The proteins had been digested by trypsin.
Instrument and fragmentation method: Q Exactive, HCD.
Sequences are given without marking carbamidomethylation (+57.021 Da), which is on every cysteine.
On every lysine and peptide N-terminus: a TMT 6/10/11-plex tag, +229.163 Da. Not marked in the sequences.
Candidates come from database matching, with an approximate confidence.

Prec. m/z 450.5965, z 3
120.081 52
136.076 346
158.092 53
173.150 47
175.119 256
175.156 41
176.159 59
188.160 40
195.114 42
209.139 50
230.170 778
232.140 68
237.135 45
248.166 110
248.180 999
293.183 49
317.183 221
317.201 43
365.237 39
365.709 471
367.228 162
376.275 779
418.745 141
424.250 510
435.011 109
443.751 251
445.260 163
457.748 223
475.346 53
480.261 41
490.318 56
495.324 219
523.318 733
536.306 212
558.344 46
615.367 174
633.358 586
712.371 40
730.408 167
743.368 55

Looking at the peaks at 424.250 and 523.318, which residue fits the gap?
That is a gap of 99.068, so it matches valine (V) (residue mass 99.068).

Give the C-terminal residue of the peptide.
K, that is, lysine.

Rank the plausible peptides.
  HGVPPPCK, probability 99%

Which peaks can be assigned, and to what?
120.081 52 unknown
136.076 346 unknown
158.092 53 unknown
173.150 47 unknown
175.119 256 unknown
175.156 41 unknown
176.159 59 unknown
188.160 40 unknown
195.114 42 PP internal
209.139 50 unknown
230.170 778 tag ion
232.140 68 unknown
237.135 45 unknown
248.166 110 unknown
248.180 999 unknown
293.183 49 unknown
317.183 221 y3 2+
317.201 43 unknown
365.237 39 unknown
365.709 471 y4 2+
367.228 162 b1
376.275 779 y1
418.745 141 unknown
424.250 510 b2
435.011 109 unknown
443.751 251 unknown
445.260 163 unknown
457.748 223 unknown
475.346 53 unknown
480.261 41 unknown
490.318 56 unknown
495.324 219 a3
523.318 733 b3
536.306 212 y2
558.344 46 unknown
615.367 174 unknown
633.358 586 y3
712.371 40 unknown
730.408 167 y4
743.368 55 unknown

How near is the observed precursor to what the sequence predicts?
Compared with the calculated m/z (450.5970), the error amounts to -1.1 ppm.

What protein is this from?
Tyrosine-protein phosphatase non-receptor type 23 (PTPN23, Q9H3S7), residues 1460 to 1467.

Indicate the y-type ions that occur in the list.
y1, y2, y3 and y4.